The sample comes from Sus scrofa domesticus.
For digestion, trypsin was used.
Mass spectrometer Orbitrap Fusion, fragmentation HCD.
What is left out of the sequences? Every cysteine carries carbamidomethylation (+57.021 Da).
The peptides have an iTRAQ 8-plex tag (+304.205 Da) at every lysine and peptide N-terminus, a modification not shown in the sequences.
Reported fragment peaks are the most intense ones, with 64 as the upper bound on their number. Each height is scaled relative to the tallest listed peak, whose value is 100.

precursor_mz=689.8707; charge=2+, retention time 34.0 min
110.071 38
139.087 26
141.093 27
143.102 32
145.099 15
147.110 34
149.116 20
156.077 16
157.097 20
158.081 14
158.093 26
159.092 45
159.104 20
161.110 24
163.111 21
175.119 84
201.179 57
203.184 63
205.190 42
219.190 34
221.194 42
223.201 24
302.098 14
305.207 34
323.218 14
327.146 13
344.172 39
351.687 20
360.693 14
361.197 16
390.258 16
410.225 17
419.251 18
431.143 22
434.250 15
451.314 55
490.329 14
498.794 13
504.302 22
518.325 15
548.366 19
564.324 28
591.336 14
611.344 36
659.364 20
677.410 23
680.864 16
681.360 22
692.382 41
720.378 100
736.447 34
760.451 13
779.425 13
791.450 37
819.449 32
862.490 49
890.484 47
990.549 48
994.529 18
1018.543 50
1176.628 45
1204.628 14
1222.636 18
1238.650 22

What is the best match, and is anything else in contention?
ANTEVAQWR
Conf.: 0.98

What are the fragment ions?
720.378 is b4, 175.119 is y1, 1018.543 is b7, 862.490 is a6, 990.549 is a7, 890.484 is b6, 159.092 is immonium W, 1176.628 is a8, 692.382 is a4, 344.172 is y2-NH3, 791.450 is a5, 819.449 is b5, 158.093 is y1-NH3, 681.360 is p-NH3++, 659.364 is y5, 361.197 is y2, 680.864 is p-H2O++, 591.336 is b3, 1204.628 is b8

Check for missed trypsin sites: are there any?
No site was missed.